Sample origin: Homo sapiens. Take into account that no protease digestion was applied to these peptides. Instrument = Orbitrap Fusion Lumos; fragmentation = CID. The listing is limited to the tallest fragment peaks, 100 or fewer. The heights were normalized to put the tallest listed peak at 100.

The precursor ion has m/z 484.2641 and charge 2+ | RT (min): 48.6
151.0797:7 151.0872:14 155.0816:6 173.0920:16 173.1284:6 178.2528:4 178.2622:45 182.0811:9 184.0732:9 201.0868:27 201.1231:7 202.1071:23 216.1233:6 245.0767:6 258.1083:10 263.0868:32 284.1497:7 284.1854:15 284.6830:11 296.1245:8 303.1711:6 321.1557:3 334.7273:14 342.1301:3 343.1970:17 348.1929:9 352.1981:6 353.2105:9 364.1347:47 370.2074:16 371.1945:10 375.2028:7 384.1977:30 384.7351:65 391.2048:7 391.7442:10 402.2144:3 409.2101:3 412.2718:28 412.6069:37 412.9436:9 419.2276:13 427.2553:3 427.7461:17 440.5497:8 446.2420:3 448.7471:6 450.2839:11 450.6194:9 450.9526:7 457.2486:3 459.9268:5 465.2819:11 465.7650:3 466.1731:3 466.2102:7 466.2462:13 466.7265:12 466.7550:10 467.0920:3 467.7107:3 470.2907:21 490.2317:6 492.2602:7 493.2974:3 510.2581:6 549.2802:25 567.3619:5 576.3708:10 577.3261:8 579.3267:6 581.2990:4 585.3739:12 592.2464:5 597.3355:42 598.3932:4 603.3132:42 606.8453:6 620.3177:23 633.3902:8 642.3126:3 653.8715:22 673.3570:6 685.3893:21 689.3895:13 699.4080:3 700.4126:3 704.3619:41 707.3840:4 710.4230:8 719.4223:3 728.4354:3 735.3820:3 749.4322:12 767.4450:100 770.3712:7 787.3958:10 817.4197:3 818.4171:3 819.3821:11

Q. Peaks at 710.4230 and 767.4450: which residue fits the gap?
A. Gap 57.0220: glycine (G), residue mass 57.0215.

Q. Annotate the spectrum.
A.
mz,ion
173.0920,a2
201.0868,b2
258.1083,b3
343.1970,a4
352.1981,y3-18
370.2074,y3
371.1945,b4
448.7471,y8^2
465.2819,y4-18
466.2462,internal NLHT
579.3267,y5-18
581.2990,b6-17
597.3355,y5
707.3840,a7
710.4230,y6
735.3820,b7
749.4322,y7-18
767.4450,y7
818.4171,b8-18

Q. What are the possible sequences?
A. AEGLNLHTI (confidence 0.99)
Likely co-fragmented peptide: GLSNSTLNY (2+), giving y1 182.0811, y2 296.1245, y3 409.2101, y4 510.2581, b7 673.3570, b8 787.3958